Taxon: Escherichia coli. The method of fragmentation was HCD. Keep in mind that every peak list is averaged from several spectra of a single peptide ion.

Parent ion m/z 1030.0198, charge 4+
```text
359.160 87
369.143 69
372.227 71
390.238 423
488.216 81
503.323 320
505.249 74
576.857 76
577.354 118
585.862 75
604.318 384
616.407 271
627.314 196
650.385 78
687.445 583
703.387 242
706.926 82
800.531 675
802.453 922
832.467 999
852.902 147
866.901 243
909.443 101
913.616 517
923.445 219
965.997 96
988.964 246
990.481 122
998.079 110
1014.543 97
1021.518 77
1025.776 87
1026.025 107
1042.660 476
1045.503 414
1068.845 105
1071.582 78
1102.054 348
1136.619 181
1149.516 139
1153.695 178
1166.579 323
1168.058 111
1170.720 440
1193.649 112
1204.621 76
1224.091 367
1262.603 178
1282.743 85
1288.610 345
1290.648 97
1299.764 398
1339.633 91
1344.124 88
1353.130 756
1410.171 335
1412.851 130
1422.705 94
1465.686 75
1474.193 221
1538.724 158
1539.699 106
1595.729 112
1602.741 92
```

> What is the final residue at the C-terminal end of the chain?
Lysine, K.

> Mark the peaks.
359.160 = b4; 372.227 = y3-H2O; 390.238 = y3; 488.216 = b5-H2O; 503.323 = y4; 576.857 = y10-H2O++; 577.354 = y10-NH3++; 585.862 = y10++; 616.407 = y5; 650.385 = y11++; 687.445 = y6; 706.926 = y12++; 800.531 = y7; 866.901 = b16++; 913.616 = y8; 923.445 = b17++; 988.964 = b18++; 1014.543 = y17++; 1025.776 = precursor-NH3++++; 1026.025 = precursor-NH3++++ 13C; 1042.660 = y9; 1045.503 = b19++; 1102.054 = b20++; 1136.619 = y19++; 1149.516 = b11; 1153.695 = y10-NH3; 1166.579 = b21++; 1170.720 = y10; 1204.621 = y31+++; 1224.091 = b22++; 1262.603 = b12; 1282.743 = y11-NH3; 1288.610 = b23++; 1299.764 = y11; 1344.124 = b24-H2O++; 1353.130 = b24++; 1412.851 = y12; 1465.686 = b26-NH3++; 1474.193 = b26++; 1538.724 = b14; 1595.729 = b15; 1602.741 = b28++

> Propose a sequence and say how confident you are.
AGETFGEEKEAIFEGHIMLLEDEELEQEIIALIKDK
ID confidence: 99%
Could also be: none close

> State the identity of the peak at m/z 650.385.
The ion observed at m/z 650.385 is y11++. It represents the last 11 residues (EQEIIALIKDK), charge 2+.